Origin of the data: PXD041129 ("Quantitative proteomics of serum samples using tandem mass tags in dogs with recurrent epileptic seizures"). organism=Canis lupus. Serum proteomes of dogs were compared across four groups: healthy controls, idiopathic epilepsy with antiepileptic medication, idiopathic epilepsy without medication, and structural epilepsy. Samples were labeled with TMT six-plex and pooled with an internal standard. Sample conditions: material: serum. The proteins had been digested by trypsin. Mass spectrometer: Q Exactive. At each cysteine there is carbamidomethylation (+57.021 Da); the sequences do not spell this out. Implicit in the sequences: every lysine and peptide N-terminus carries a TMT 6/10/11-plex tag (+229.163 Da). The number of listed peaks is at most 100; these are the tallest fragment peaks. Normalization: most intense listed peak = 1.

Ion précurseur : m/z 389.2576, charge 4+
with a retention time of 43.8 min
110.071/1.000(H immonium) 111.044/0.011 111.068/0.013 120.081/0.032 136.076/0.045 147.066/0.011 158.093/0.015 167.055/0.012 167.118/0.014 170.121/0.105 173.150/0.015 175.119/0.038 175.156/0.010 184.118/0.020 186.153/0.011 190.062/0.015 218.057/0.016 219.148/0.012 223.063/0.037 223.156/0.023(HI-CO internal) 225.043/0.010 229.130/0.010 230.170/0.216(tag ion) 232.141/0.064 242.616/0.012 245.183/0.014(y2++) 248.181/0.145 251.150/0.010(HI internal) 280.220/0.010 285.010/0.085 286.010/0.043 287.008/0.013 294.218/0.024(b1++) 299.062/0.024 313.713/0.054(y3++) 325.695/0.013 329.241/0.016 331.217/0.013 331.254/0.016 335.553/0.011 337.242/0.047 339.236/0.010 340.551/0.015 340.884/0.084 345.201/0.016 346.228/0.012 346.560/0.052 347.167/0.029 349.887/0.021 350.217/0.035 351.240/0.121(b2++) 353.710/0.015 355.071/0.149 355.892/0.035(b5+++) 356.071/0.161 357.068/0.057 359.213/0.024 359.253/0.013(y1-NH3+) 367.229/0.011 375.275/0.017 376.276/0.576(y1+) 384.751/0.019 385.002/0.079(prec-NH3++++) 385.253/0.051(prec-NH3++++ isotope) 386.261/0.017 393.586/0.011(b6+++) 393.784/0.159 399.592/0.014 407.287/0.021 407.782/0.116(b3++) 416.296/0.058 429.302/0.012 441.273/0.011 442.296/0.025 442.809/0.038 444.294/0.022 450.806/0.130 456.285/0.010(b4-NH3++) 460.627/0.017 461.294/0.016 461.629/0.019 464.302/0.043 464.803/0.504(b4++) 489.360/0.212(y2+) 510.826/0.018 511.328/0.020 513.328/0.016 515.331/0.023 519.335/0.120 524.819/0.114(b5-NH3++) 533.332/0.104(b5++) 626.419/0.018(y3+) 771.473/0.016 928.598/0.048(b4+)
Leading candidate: KNINHIK - 0.99
Chemical formula: C62[13C]12H127N16[15N]3O16
Matched intensity: 57%
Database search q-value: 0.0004
From protein: Carboxypeptidase B2 (CPB2, A0A8C0SRM1)
Stretches of unproven order: none